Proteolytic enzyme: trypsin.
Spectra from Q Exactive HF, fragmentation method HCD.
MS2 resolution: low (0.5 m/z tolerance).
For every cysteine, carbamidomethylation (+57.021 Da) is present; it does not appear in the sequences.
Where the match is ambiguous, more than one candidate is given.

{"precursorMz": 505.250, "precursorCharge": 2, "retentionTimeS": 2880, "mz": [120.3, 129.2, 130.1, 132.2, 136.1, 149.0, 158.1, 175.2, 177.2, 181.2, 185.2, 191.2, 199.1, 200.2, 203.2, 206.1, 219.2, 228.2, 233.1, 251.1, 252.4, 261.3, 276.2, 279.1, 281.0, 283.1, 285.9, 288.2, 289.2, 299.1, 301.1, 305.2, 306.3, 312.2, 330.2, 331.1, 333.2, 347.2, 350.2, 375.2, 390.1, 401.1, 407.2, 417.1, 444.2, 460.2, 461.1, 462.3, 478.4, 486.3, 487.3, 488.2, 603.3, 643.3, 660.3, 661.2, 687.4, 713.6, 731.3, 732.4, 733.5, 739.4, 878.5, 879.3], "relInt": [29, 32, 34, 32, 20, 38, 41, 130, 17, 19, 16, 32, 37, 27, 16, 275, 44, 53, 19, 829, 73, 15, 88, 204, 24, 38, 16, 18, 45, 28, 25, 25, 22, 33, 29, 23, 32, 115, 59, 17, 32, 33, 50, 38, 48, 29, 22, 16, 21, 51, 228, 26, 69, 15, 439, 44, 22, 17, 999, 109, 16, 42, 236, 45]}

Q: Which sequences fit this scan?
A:
- MFAGVPTMR, probability 99%

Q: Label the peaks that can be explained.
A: y7 (731.3); a2 (251.1); y6 (660.3); y8 (878.5); y4-NH3 (487.3); b2 (279.1); y1 (175.2); y7 isotope (732.4); b3 (350.2); y4-H2O (486.3); y2-NH3 (289.2); y8 isotope (879.3); y6 isotope (661.2); y1-NH3 (158.1)

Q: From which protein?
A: Surfeit locus protein 4 (SURF4, O15260), residues 141 to 149.

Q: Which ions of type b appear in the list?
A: b2 and b3.

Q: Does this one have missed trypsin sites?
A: The peptide contains none.